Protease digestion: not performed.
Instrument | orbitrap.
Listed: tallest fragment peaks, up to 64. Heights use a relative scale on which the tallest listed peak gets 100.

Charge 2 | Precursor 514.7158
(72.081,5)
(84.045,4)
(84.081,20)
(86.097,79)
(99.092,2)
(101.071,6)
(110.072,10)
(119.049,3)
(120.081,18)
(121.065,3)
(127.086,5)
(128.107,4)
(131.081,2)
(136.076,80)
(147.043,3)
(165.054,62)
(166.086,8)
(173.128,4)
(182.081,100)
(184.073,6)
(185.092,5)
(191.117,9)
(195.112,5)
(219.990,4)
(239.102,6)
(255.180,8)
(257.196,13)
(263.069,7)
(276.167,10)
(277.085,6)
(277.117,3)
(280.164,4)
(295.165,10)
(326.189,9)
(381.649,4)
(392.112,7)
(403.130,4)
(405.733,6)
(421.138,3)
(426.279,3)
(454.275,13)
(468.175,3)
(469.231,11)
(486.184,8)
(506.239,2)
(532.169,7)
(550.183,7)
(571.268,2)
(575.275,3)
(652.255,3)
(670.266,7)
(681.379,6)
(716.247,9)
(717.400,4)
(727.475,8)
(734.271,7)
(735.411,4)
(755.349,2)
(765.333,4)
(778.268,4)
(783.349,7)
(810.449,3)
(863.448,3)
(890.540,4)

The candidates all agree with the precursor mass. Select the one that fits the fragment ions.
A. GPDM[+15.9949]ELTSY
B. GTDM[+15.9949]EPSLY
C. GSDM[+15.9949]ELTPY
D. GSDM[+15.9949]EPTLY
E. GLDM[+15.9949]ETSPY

Chosen: B (GTDM[+15.9949]EPSLY). Matched ions (b and y): 1 for A, 5 for B, 1 for C, 3 for D and 1 for E.

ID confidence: 0.99
Labelled peaks: {"immonium E-H2O": 84.045, "immonium L/I": 86.097, "a2": 131.081, "immonium Y": 136.076, "y1": 182.081, "int. PS": 185.092, "int. DM[+15.9949]": 263.069, "int. M[+15.9949]E": 277.085, "y2": 295.165, "int. DM[+15.9949]E": 392.112, "b4-H2O": 403.130, "b4": 421.138, "b5-CH4SO": 486.184, "b5-H2O": 532.169, "b5": 550.183, "b7-CH4SO": 670.266, "b7": 734.271, "b8-CH4SO": 783.349}